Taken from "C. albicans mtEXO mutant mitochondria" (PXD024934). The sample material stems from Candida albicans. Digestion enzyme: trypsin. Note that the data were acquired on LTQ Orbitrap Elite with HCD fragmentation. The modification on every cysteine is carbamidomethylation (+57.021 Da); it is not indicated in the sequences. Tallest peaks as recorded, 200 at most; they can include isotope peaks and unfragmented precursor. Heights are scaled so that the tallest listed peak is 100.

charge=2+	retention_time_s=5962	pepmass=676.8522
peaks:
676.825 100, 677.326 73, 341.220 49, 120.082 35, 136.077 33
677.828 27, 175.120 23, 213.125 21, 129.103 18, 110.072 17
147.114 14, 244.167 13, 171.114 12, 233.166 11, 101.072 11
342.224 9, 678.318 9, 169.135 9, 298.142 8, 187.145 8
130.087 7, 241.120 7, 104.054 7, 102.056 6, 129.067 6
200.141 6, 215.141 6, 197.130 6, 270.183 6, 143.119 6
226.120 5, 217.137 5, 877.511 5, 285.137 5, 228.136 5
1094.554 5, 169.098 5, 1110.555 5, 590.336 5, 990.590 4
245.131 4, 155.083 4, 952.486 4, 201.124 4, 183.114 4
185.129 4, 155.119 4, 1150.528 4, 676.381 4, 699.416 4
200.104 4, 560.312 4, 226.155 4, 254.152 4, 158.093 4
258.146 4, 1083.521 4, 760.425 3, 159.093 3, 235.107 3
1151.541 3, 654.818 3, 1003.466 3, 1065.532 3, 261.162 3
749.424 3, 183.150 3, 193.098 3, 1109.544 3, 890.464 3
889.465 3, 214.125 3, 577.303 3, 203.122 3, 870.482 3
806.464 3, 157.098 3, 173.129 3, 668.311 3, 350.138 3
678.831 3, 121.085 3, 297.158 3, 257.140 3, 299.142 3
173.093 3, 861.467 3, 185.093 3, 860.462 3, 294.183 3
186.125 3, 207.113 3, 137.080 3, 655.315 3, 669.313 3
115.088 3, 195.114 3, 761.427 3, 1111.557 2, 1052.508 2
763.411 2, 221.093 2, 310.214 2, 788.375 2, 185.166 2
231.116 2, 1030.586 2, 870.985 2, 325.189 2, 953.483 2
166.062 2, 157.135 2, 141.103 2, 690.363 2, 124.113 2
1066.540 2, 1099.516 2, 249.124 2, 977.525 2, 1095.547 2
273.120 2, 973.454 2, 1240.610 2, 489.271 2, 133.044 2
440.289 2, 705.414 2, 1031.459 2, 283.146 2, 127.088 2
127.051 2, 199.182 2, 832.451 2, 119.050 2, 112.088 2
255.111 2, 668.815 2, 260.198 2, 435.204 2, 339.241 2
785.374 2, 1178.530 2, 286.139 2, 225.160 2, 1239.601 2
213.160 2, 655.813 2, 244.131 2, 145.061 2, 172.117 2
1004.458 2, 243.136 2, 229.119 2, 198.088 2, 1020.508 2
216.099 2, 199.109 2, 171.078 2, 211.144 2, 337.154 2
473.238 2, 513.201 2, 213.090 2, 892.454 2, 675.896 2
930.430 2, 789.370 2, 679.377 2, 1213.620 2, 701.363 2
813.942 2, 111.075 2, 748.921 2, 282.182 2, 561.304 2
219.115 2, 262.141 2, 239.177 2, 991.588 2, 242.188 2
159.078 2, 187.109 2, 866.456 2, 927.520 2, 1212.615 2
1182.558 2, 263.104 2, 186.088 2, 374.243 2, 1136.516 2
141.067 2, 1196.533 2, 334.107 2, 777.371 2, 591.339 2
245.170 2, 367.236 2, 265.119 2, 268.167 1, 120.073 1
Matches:
1. IGVMSDFYVPPK (99%)
Modified residues: none | Intensity explained: 25% | Backbone bonds with an ion: 7 of 11 | Order not shown by the fragments: I1-G2, S5-Y8
Assigned peaks: immonium M at 104.054, immonium F at 120.082, immonium F iso1 at 121.085, y1-H2O at 129.103, y1-NH3 at 130.087, immonium Y at 136.077, immonium Y iso1 at 137.080, a2 at 143.119, y1 at 147.114, b2 at 171.114, b2 iso1 at 172.117, y2-H2O at 226.155, a3 at 242.188, y2 at 244.167, y2 iso1 at 245.170, b3 at 270.183, int(VPP) at 294.183, int(MSD) at 334.107, y3 at 341.220, y3 iso1 at 342.224, int(SDF) at 350.138, y4 at 440.289, int(SDFY) at 513.201, y8 at 952.486, y8 iso1 at 953.483, y9 at 1083.521, b10 at 1109.544